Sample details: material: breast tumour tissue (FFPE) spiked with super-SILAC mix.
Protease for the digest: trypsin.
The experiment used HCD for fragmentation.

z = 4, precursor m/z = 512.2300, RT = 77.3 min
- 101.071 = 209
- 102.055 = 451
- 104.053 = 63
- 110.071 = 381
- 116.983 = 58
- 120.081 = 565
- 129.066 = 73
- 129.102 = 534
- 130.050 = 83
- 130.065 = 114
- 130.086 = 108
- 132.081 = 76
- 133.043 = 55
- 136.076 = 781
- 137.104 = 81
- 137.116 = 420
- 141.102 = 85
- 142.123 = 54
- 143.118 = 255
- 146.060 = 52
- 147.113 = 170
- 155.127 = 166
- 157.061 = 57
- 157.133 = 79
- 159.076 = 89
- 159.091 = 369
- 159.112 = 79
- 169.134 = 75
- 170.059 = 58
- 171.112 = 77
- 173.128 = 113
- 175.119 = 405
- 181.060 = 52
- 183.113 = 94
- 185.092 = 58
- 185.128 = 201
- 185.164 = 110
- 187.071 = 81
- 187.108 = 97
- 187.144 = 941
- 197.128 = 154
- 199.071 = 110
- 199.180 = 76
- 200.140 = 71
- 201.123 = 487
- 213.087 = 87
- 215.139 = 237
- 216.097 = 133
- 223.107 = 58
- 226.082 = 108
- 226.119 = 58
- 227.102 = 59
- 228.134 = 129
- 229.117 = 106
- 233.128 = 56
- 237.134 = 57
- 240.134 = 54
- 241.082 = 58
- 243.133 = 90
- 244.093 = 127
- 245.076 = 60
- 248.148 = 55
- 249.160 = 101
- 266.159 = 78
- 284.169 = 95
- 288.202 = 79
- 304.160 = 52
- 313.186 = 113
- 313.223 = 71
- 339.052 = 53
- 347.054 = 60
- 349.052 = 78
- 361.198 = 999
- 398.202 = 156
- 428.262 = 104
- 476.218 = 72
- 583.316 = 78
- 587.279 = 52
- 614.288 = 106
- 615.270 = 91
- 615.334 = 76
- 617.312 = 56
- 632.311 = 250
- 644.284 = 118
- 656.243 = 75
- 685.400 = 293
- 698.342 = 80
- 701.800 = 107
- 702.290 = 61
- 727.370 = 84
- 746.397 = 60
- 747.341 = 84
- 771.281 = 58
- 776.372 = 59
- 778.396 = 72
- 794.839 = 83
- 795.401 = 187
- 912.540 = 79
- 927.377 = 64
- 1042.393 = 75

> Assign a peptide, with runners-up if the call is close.
TLNEWDSRHC[Carbamidomethyl]N[Deamidated]GVDWR
Estimated confidence: 99%

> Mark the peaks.
y2 (361.198), a2 (187.144), Imm-E (102.055), y1 (175.119), Imm-H (110.071), Imm-W (159.091), y5 (632.311), b2 (215.139), b2-18 (197.128), y10(2+) (644.284), y11(2+) (701.800), y6 (747.341), y12(2+) (794.839), b15-18(2+) (927.377), Imm-C(cam) (133.043)

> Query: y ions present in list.
y1, y2, y5, y6, y10, y11 and y12.

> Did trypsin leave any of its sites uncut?
Uncut after R8; total 1.

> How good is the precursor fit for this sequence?
Error in ppm: +4.8 (calculated m/z 512.2275).